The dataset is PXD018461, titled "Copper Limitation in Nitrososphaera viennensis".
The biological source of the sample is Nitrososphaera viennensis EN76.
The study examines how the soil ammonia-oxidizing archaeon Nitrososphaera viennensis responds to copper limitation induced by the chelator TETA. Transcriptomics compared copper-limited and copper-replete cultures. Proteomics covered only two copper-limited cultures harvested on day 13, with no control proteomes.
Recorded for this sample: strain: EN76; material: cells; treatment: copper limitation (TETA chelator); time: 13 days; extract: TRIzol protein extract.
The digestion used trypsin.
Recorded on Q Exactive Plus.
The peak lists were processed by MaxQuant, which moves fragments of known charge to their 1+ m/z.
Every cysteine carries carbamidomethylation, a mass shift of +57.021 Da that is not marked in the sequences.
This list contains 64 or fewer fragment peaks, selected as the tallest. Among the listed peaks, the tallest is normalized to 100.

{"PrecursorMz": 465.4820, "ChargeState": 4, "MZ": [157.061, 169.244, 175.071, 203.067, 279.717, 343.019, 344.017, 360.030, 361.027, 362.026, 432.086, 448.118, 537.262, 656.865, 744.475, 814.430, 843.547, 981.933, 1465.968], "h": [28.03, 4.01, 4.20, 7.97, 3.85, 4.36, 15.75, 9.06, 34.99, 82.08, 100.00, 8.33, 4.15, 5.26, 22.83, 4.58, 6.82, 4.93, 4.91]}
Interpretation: SDNTESMNHVITNKIR
Match probability: 90%
Modifications: none | Theoretical neutral mass: 1857.9003 Da | Error: -0.8 ppm | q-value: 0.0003 | Source protein: Putative transcriptional regulator, AsnC family (NVIE_029540, A0A060HW21) | Order not shown by the fragments: S1-D2, N3-E5, S6-H9, I11-R16
Annotation: 175.071 is a2 | 203.067 is b2 | 656.865 is y11^2 | 744.475 is y6 | 843.547 is y7